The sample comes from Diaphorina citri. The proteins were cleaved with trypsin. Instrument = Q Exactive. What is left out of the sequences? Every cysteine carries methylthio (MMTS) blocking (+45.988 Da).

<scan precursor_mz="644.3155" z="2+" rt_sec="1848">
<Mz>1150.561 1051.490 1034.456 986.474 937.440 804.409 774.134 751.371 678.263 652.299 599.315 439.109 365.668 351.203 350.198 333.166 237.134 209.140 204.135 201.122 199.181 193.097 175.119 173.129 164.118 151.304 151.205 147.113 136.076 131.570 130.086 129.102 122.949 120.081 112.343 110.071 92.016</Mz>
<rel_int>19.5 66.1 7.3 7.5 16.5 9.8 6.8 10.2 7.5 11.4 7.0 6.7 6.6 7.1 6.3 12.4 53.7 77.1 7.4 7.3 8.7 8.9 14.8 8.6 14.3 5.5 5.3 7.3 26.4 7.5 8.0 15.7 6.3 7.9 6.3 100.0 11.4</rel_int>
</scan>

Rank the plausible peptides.
HVNWVENYAR
How sure: 0.99

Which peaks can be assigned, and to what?
175.12: y1; 652.30: y5; 751.37: y6; 937.44: y7; 1051.49: y8; 1150.56: y9; 237.13: b2; 1034.46: y8-NH3; 333.17: b3-H2O; 209.14: a2; 110.07: immonium H; 136.08: immonium Y

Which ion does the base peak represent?
Ion: immonium H. m/z: 110.071. Corresponds to the immonium ion of histidine.